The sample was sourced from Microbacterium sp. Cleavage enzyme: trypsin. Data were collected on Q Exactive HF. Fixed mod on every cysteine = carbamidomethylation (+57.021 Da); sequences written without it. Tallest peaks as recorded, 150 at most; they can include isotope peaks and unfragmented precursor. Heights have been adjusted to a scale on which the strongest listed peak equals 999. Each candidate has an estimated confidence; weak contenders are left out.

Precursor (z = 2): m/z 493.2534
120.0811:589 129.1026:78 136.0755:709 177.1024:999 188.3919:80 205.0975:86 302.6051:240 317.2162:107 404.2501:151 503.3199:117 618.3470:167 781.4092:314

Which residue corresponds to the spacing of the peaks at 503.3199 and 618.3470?
The gap amounts to 115.0271; the matching residue is aspartate (D) at residue mass 115.0269.

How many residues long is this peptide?
The peptide has 9 residues.

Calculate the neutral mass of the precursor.
First m/z − 1.00728, then × 2: 984.492 Da.

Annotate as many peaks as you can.
- y3 +GLK, 317.2162
- y4 +S, 404.2501
- y5 +V, 503.3199
- y6 +D, 618.3470
- y7 +Y, 781.4092
- b2 +GF, 205.0975
- y1-H2O, 129.1026
- a2, 177.1024
- imm F, 120.0811
- imm Y, 136.0755

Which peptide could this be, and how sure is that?
#1 GFYDVSGLK - 0.99

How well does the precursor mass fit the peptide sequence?
The theoretical value, m/z 493.2531, yields a relative error of +0.6 ppm.